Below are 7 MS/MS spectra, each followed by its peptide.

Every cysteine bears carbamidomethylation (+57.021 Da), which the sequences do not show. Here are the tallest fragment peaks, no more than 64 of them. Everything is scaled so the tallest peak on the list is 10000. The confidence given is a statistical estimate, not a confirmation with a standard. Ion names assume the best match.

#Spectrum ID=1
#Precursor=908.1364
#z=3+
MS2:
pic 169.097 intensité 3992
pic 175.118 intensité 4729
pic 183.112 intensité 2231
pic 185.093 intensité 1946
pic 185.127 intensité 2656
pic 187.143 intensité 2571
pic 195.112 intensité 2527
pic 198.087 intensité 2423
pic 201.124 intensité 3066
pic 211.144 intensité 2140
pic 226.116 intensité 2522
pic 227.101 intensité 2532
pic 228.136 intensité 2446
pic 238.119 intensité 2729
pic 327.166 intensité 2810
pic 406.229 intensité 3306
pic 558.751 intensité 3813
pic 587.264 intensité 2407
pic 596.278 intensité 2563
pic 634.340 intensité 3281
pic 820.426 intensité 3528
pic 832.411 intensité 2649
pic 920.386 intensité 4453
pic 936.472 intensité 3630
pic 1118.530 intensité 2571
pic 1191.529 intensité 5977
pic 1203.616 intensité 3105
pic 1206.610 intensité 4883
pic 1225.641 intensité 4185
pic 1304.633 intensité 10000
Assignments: y(2)-NH3 (201.124), int(GGL) (228.136), y(4) (406.229), b(12)-H2O(2+) (558.751), b(13)-H2O(2+) (587.264), b(13)(2+) (596.278), y(6) (634.340), y(8) (820.426), b(10) (920.386), b(13) (1191.529), y(12) (1206.610), b(14) (1304.633)
Call: RGYGEEGGGGLTGLLVGTLDSVLDSTAK - 0.90
Taxon: Cricetulus griseus; Order not shown by the fragments: R1-G10, L11-G13, L15-V16, G17-D20, S21-V22, L23-D24, S25-K28

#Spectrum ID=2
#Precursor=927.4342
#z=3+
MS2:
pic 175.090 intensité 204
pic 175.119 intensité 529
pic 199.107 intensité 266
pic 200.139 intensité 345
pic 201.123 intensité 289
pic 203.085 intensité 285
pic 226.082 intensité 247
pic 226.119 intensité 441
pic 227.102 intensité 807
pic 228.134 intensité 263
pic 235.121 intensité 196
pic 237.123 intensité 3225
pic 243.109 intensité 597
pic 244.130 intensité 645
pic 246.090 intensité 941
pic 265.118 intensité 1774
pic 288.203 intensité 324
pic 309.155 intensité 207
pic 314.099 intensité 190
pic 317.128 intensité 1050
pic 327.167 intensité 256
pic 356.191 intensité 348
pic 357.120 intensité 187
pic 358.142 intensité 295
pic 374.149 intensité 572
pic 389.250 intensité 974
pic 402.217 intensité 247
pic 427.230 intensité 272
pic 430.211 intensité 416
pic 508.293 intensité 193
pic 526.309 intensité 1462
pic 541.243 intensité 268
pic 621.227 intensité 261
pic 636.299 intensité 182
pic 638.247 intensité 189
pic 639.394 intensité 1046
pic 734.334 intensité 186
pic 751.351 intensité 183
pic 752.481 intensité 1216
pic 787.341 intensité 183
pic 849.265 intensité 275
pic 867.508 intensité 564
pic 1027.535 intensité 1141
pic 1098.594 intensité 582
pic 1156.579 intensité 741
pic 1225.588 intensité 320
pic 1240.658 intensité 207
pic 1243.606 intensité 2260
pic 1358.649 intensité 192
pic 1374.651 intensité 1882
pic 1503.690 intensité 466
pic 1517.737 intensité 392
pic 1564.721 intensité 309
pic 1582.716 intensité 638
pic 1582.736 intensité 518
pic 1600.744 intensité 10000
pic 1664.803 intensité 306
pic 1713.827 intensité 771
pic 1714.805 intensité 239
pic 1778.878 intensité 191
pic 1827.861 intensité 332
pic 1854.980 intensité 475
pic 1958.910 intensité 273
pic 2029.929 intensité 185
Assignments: int(AM-CO) (175.090), y(1) (175.119), int(PE-CO) (199.107), int(NL-CO) (200.139), int(AM) (203.085), int(PE) (227.102), int(NL) (228.134), a(2) (237.123), int(NQ) (243.109), int(MN) (246.090), b(2) (265.118), y(2) (288.203), int(AMN) (317.128), int(NQL) (356.191), int(PEM) (358.142), int(MNQ) (374.149), y(3) (389.250), int(NQLA) (427.230), int(LAMN) (430.211), y(4)-H2O (508.293), y(4) (526.309), b(5)-NH3 (621.227), y(5) (639.394), y(6) (752.481), y(7) (867.508), y(8) (1027.535), y(9) (1156.579), y(10)-H2O (1225.588), y(10) (1243.606), y(11) (1374.651), y(12) (1503.690), y(13)-H2O (1582.736), y(13) (1600.744), y(14) (1713.827), y(15) (1827.861), y(16) (1958.910)
Call: TYMNQLAMNLPEMSECDILHTLR - 0.99
Taxon: Cricetulus griseus; Order not shown by the fragments: T1-Y2, M3-A7

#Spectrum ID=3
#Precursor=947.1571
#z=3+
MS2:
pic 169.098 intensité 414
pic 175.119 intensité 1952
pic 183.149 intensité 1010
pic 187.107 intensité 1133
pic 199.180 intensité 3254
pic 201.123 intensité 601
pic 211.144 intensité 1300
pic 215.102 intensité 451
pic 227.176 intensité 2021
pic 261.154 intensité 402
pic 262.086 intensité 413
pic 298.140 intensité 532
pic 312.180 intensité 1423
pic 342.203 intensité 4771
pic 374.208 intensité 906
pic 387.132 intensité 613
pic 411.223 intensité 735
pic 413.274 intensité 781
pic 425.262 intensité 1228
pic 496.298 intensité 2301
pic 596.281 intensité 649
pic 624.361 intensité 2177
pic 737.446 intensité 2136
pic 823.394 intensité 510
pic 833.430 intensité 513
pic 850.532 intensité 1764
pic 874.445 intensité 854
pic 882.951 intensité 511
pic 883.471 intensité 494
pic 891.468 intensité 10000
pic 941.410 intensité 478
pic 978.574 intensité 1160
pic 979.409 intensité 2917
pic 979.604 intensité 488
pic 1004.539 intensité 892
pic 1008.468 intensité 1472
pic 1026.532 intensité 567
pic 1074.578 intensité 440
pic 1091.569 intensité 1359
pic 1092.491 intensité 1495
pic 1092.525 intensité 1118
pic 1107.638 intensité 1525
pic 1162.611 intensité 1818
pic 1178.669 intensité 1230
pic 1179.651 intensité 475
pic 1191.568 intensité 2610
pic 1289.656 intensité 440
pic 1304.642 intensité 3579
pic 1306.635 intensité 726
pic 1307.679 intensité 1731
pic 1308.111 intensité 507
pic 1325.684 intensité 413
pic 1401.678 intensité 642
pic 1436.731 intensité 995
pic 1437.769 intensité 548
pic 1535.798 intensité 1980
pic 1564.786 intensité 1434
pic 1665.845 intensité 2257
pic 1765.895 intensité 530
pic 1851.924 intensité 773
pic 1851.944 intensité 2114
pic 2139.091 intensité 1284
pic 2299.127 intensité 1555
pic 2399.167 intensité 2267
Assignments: y(1) (175.119), int(PLY) (374.208), b(11)(2+) (596.281), y(7)-NH3 (874.445), y(7) (891.468), b(9) (979.409), y(8) (1004.539), y(9)-NH3 (1074.578), y(9) (1091.569), b(10) (1092.491), y(10) (1162.611), b(11) (1191.568), b(12) (1304.642), y(11)-H2O (1307.679), y(11) (1325.684), b(13) (1401.678), y(13) (1535.798)
Call: HLPDGCPAMLVLPLYASLPYSQQLR - 0.90
Order not shown by the fragments: H1-M9, P19-L24

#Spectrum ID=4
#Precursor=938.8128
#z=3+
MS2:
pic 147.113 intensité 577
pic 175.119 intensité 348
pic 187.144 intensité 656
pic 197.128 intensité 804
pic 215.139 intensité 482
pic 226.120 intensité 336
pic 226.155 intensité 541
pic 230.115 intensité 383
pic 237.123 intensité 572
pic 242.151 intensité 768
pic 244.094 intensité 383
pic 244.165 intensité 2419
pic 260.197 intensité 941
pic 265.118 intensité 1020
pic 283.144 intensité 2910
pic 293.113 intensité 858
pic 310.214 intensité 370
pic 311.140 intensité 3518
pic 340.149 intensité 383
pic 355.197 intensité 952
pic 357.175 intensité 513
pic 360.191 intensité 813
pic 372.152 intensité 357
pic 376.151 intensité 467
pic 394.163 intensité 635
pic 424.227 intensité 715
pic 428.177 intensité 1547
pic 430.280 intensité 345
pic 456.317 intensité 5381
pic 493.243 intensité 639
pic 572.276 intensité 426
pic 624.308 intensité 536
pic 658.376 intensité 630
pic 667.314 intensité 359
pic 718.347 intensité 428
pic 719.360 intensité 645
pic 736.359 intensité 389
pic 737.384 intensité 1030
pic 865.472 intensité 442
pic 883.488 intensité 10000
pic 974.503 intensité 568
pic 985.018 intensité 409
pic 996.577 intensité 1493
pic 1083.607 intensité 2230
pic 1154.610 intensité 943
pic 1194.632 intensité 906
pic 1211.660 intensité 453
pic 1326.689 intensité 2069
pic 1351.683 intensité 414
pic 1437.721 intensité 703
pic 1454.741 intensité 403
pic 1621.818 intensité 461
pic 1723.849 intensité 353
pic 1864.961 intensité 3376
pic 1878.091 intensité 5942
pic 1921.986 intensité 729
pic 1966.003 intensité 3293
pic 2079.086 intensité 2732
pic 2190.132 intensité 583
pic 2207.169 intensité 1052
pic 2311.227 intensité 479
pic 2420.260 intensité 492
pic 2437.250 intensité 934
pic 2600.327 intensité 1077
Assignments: y(1) (147.113), a(2) (187.144), b(2)-H2O (197.128), b(2) (215.139), y(2)-H2O (226.155), y(2) (244.165), y(3)-H2O (355.197), b(3)-H2O (360.191), int(TYE-H2O) (376.151), int(TYE) (394.163), b(6)-H2O (718.347), b(6) (736.359), y(8) (974.503), y(20)(2+) (1154.610), b(15)-H2O (1723.849), y(16) (1864.961), y(17) (1966.003), y(18) (2079.086), y(19)-NH3 (2190.132), y(19) (2207.169), y(21)-NH3 (2420.260), y(21) (2437.250), y(22) (2600.327)
Call: ITYETQITPRPQPESVSCILQEPK - 0.90
Taxon: Cricetulus griseus; Order not shown by the fragments: I1-T2, P9-V16, S17-E22

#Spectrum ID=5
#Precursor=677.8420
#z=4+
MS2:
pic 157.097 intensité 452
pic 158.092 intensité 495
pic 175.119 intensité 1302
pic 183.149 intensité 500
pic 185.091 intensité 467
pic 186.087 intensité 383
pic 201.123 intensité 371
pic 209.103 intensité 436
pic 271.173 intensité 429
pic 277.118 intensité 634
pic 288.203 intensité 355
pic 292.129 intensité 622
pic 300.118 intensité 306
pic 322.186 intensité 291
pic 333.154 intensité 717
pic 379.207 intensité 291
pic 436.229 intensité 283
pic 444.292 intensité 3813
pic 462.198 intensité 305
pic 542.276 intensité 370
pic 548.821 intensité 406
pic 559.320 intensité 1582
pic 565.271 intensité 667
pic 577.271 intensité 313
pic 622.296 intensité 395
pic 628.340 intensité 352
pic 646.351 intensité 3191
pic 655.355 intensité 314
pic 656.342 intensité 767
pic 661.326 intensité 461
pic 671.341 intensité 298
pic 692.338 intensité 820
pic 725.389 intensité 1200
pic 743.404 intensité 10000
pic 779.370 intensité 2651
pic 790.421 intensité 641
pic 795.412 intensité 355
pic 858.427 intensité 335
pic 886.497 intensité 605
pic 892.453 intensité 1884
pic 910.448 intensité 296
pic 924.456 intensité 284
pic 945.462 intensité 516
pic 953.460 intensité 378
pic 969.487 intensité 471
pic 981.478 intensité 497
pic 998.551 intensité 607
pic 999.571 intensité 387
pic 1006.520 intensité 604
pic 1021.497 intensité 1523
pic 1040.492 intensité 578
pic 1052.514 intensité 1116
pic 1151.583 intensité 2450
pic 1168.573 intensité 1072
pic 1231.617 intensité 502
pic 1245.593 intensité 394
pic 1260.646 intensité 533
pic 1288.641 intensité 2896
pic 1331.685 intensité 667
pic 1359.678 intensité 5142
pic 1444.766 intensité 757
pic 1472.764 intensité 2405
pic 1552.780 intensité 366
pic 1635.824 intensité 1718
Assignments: int(GV) (157.097), y(1)-NH3 (158.092), y(1) (175.119), int(PS) (185.091), int(QG) (186.087), int(HA) (209.103), a(3) (271.173), y(2) (288.203), int(YQ) (292.129), int(SDP) (300.118), int(HAI) (322.186), int(AVHA) (379.207), b(4) (436.229), y(4) (444.292), y(5) (559.320), b(5) (565.271), b(6) (622.296), y(6)-H2O (628.340), y(6) (646.351), b(13)-H2O(2+) (671.341), y(7)-H2O (725.389), y(7) (743.404), y(8) (858.427), y(9) (945.462), b(9) (981.478), b(10) (1052.514), b(11) (1151.583), a(12) (1260.646), b(12) (1288.641), a(13) (1331.685), b(13) (1359.678), a(14) (1444.766), b(14) (1472.764), b(15) (1635.824)
Call: LQGHEGPVYAVHAIYQSDPSDGVIR - 0.99
Order not shown by the fragments: L1-H4, P7-Y9, G22-V23

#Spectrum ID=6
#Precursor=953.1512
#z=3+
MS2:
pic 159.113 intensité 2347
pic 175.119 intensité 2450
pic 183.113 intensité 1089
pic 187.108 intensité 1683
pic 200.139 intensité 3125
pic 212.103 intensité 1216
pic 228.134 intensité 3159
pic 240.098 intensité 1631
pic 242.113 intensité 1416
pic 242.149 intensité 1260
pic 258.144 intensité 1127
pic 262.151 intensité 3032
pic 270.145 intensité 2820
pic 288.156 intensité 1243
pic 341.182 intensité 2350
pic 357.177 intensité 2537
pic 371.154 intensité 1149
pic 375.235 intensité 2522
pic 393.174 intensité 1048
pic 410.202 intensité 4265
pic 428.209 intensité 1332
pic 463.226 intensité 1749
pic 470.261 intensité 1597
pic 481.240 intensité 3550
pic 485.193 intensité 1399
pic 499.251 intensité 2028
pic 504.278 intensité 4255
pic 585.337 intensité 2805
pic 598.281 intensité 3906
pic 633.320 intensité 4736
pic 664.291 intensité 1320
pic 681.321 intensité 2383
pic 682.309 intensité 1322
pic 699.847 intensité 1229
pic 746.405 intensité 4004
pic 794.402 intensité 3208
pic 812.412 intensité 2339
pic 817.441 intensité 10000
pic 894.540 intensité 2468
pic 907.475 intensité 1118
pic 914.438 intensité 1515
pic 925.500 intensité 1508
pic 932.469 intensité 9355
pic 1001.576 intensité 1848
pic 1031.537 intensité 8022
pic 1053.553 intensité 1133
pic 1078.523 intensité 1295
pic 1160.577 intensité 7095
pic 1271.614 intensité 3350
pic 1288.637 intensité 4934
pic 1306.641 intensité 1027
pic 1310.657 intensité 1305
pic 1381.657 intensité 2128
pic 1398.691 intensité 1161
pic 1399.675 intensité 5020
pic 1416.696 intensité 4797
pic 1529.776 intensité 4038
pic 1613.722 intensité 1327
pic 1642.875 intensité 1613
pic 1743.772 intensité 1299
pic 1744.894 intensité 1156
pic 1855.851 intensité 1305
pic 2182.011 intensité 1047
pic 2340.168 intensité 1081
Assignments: a(2) (159.113), y(1) (175.119), b(2) (187.108), int(NL-CO) (200.139), int(NL) (228.134), int(PGS) (242.113), int(IQ) (242.149), y(2) (262.151), b(3)-H2O (270.145), b(3) (288.156), b(4)-H2O (341.182), int(ENL) (357.177), int(PGSE) (371.154), y(3) (375.235), b(5)-H2O (428.209), b(6)-H2O (499.251), y(4) (504.278), int(PGSENL) (598.281), y(5) (633.320), y(12)-H2O(2+) (699.847), y(6) (746.405), y(7) (817.441), y(8) (932.469), y(9) (1031.537), y(10) (1160.577), y(11)-NH3 (1271.614), y(11) (1288.637), b(14)-H2O (1310.657), y(12)-H2O (1398.691), y(12)-NH3 (1399.675), y(12) (1416.696), y(13) (1529.776), y(14) (1642.875)
Call: SVTASAPGSENLTLIQQEVDALEELSR - 0.99
Order not shown by the fragments: S1-V2, A4-T13

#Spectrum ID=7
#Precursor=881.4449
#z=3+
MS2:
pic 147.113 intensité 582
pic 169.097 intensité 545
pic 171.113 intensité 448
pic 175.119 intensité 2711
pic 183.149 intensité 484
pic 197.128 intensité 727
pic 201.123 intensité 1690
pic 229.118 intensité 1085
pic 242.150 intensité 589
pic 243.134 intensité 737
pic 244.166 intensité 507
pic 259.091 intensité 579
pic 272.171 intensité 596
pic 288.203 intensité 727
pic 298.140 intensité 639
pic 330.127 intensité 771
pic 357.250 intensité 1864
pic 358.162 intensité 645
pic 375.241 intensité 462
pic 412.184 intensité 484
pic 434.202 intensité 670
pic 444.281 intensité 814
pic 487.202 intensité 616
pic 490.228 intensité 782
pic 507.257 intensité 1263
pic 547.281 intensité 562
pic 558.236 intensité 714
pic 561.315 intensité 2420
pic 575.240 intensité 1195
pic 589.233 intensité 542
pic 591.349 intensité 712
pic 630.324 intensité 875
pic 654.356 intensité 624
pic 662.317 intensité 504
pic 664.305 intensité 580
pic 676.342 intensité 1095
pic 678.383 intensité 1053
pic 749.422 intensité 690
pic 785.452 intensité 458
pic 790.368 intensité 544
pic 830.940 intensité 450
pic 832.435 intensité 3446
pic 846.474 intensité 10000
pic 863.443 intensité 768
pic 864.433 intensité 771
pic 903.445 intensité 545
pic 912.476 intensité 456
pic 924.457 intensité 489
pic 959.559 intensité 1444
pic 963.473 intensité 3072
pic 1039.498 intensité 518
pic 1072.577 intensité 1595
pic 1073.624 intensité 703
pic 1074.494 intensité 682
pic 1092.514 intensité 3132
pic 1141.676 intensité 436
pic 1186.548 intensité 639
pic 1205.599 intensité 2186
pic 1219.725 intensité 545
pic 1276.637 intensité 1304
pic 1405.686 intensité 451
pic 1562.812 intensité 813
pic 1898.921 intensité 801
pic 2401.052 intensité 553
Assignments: y(1) (147.113), b(3)-H2O (298.140), y(3) (357.250), b(4)-H2O (412.184), y(4) (444.281), int(PASFS) (490.228), b(5)-H2O (575.240), y(5) (591.349), y(6) (678.383), y(7) (749.422), y(8) (846.474), y(9) (959.559), y(11) (1219.725)
Call: ESVNYLESQQNMFLIPASFSPLK - 0.90
Order not shown by the fragments: E1-M12, F13-L14, P21-L22

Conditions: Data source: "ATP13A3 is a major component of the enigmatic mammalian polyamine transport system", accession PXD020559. The specimen is from Cricetulus griseus. The proteins had been digested by trypsin. Instrument = Q Exactive HF. Charge deconvolution was applied to those fragments whose charge was readable.